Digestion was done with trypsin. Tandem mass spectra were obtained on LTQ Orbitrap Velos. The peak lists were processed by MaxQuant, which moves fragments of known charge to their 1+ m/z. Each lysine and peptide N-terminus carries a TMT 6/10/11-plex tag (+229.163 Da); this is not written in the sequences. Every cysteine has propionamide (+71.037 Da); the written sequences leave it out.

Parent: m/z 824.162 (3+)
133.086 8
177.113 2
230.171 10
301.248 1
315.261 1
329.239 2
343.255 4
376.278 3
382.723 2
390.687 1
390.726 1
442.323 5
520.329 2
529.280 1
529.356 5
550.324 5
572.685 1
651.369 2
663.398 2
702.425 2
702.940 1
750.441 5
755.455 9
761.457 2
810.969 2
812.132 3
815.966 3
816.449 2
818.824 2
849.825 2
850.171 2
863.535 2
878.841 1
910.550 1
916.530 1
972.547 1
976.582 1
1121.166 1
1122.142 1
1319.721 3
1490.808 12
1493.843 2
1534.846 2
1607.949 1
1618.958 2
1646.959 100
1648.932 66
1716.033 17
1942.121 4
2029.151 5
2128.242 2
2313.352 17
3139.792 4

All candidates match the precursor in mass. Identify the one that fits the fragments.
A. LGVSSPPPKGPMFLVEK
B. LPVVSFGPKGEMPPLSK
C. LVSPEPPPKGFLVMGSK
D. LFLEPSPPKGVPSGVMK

The answer is LVSPEPPPKGFLVMGSK, option C.

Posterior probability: 99%
Fragment matches: 376.278 [y1]; 520.329 [y3]; 651.369 [y4]; 750.441 [y5]; 863.535 [y6]; 761.457 [y10++]; 1618.958 [y11]; 1716.033 [y12]; 1942.121 [y14]; 2029.151 [y15]; 2128.242 [y16]; 343.255 [b1]; 442.323 [b2]; 529.356 [b3]; 755.455 [b5]; 702.425 [b9++]; 1607.949 [b11]; 910.550 [b13++]; 315.261 [a1]; 230.171 [whole tag]